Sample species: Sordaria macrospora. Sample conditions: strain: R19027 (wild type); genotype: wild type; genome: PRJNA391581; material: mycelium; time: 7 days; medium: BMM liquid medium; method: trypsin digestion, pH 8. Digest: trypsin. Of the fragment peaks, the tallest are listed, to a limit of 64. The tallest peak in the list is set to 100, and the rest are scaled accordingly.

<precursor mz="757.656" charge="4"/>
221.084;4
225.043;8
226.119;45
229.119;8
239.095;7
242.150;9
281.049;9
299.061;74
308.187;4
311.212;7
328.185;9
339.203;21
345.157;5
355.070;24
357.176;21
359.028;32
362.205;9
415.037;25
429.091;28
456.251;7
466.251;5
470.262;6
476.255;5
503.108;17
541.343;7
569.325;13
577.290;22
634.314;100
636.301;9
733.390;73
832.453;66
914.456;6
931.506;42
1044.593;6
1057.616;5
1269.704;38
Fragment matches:
y4	362.205
y6	577.290
y7	634.314
y8	733.390
y9	832.453
y13	1269.704
b2	242.150
b3	357.176
b4	470.262
b5	569.325
b8	931.506
b9	1044.593
b8-NH3	914.456
int(PQ)	226.119
int(DL)	229.119
int(DLV)	328.185
int(LPQ)	339.203
Suggested sequence: LQDLVFNTIGNDSLDLPQIVVVGSQSAGK 0.90
PTMs: none | Chemical formula: C133H219N35O45 | Monoisotopic mass: 3026.5924 Da | Explained intensity: 64% | Bonds covered: 12 of 28 | Protein: dynamin GTPase (SMACR_08468, A0A8S8ZH50) | Residues: 15-43 | Species: Sordaria macrospora | Neutral mass: 3026.595 Da | Order not fixed by the main ion series: L1-Q2, F6-T8, G10-L16, P17-V20, S24-Q25, S26-K29